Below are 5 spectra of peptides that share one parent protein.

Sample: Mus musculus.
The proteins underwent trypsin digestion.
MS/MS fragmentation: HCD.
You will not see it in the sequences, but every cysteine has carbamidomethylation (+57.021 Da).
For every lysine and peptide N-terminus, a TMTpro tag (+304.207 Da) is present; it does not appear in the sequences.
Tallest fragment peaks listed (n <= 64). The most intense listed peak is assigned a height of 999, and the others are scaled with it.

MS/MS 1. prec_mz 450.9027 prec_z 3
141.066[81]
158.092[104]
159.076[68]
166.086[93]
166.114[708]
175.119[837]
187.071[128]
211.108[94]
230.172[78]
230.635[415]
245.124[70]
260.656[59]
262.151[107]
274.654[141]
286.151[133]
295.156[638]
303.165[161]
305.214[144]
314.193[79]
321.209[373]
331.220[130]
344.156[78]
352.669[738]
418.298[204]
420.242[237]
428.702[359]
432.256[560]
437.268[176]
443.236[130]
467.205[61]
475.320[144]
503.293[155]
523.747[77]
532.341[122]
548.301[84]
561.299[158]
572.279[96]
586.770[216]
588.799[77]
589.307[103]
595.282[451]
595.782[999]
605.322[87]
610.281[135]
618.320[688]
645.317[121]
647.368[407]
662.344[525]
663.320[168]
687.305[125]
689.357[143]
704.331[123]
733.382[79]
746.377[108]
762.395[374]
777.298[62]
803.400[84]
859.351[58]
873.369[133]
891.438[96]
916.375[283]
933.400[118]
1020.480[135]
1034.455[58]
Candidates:
1) DQGGAGEGLSR, 99%
Assigned peaks:
y1 175.12
y6 618.32
y4 432.26
b4 662.34
b1 420.24
y5 561.30
tag ion 305.21
y7 689.36
b4-NH3 645.32
y8 746.38
y2 262.15
y1-NH3 158.09
b3 605.32
b2 548.30
y9 803.40
b5 733.38
y2-NH3 245.12

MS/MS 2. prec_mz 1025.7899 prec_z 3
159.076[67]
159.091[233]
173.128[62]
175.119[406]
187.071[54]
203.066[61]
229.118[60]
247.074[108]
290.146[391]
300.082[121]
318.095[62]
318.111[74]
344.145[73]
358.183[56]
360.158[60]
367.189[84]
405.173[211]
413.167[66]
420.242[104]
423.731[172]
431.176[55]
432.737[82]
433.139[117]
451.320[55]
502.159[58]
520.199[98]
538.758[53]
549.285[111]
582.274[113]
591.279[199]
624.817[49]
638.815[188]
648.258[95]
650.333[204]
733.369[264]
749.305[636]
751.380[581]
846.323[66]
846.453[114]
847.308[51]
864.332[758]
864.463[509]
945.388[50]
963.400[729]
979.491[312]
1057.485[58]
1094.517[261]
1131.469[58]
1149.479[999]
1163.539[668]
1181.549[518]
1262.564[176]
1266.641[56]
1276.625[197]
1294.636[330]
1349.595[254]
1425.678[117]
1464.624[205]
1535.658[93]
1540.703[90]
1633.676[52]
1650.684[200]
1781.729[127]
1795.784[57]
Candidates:
1) DETTIDDSIMDADSLWVDTQDDDR, 99%
Assigned peaks:
y9 1149.48
y7 864.33
y8 963.40
b8-H2O 1163.54
y6 749.31
b4 751.38
b8 1181.55
b5 864.46
y1 175.12
y2 290.15
b9 1294.64
b6 979.49
b4-H2O 733.37
b7 1094.52
y11 1349.60
imm W 159.09
y3 405.17
y12 1464.62
b3 650.33
y14 1650.68
b9-H2O 1276.63
y10 1262.56
y15 1781.73
int(DDS-H2O) 300.08
b10 1425.68
int(MDAD) 433.14
b5-H2O 846.45
b2 549.29
int(MD) 247.07
b1 420.24
y4 520.20
y5 648.26
y13 1535.66
b11 1540.70
int(MDA) 318.11
int(IDD) 344.15
int(DA-CO) 159.08
y7-H2O 846.32
int(DDS) 318.10
int(DS) 203.07
int(ID) 229.12
int(IMD) 360.16
y9-H2O 1131.47
b14-H2O 1795.78
a9 1266.64
int(IDDS) 431.18
int(DA) 187.07
y7-NH3 847.31
y8-H2O 945.39

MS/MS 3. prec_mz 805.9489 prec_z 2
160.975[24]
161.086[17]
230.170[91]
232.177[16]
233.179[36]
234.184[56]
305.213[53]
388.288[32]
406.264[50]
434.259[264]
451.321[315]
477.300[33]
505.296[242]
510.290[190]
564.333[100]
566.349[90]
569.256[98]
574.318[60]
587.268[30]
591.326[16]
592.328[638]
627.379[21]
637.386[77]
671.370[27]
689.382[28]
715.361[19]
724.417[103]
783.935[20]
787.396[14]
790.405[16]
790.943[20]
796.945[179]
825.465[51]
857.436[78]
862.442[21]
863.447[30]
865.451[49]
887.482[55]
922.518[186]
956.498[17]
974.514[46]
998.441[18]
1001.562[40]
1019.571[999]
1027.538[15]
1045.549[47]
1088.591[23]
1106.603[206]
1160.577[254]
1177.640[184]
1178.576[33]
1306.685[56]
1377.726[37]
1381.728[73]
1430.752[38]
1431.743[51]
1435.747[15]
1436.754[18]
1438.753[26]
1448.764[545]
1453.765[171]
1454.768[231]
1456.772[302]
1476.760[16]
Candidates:
1) EASPPTSADK, 99%
Assigned peaks:
y7 1019.57
b3 592.33
y1 451.32
b1 434.26
b9 1160.58
b2 505.30
y8 1106.60
y7++ 510.29
y6 922.52
y9 1177.64
prec-H2O++ 796.95
y4 724.42
a3 564.33
int(PPTSAD) 569.26
y2 566.35
y3 637.39
b3-H2O 574.32
b6 887.48
tag ion 305.21
y5 825.47
a1 406.26
b8 1045.55
b7 974.51
y7-H2O 1001.56
a2 477.30
b4 689.38
b4-H2O 671.37
y8-H2O 1088.59
b7-H2O 956.50
b8-H2O 1027.54

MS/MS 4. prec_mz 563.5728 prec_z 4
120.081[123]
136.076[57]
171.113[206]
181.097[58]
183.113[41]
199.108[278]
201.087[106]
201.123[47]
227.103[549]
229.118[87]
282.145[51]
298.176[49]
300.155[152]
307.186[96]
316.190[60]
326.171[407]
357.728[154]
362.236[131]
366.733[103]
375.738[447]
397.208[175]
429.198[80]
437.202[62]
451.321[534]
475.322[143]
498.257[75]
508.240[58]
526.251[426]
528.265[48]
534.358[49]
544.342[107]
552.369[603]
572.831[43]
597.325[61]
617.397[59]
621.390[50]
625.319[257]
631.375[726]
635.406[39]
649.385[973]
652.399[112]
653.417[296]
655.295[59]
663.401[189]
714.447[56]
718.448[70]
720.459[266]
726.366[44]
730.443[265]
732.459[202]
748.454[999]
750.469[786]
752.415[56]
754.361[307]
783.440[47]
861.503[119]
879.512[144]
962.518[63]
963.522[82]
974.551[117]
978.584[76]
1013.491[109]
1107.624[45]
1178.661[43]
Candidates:
1) GLSSVPEVAEVEPTTK, 99%
Assigned peaks:
b5 748.45
b4 649.39
y4 750.47
b4-H2O 631.38
y2 552.37
int(PE) 227.10
y1 451.32
y4++ 375.74
int(PEVAE) 526.25
int(VPE) 326.17
y3 653.42
int(PT) 199.11
a5 720.46
b5-H2O 730.44
int(PEVAEV) 625.32
int(VA) 171.11
y4-H2O 732.46
int(PEVA) 397.21
int(EVA) 300.16
y5 879.51
b2 475.32
b1 362.24
y5-H2O 861.50
b7 974.55
b3-H2O 544.34
int(AE) 201.09
y4-H2O++ 366.73
int(EV) 229.12
int(EVAE) 429.20
y6 978.58
int(PT-H2O) 181.10
y11++ 752.42
int(EVA-H2O) 282.15
a4 621.39
a3 534.36
int(LS) 201.12
y7 1107.62
y8 1178.66
int(LS-H2O) 183.11
y3-H2O 635.41

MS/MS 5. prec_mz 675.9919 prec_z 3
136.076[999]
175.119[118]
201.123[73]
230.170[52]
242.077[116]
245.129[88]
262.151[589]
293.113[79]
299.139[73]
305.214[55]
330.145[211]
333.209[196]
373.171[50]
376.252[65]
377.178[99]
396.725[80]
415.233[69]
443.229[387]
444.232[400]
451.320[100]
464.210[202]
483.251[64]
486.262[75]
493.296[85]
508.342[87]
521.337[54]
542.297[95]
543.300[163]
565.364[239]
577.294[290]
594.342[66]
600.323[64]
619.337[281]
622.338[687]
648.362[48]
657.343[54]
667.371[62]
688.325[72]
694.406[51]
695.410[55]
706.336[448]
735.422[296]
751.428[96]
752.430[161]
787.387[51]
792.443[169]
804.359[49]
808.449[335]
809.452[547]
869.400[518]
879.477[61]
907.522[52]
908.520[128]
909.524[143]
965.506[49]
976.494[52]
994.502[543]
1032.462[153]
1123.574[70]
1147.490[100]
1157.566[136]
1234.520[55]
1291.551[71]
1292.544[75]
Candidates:
1) STELGSDYYELSDSR, 99%
Assigned peaks:
imm Y 136.08
b3 622.34
y2 262.15
b7 994.50
y7 869.40
y6 706.34
b4 735.42
y5 577.29
y4 464.21
b5 792.44
y8 1032.46
b8 1157.57
y1 175.12
y9 1147.49
y3 377.18
b2 493.30
int(YE) 293.11
y11 13C 1292.54
int(LS) 201.12
y6-H2O 688.33
y11 1291.55
a3 594.34
b6 879.48
y10 1234.52
tag ion 305.21
b7-H2O 976.49
int(LGSD) 373.17

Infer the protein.
Microtubule-associated protein 2 (Map2, P20357).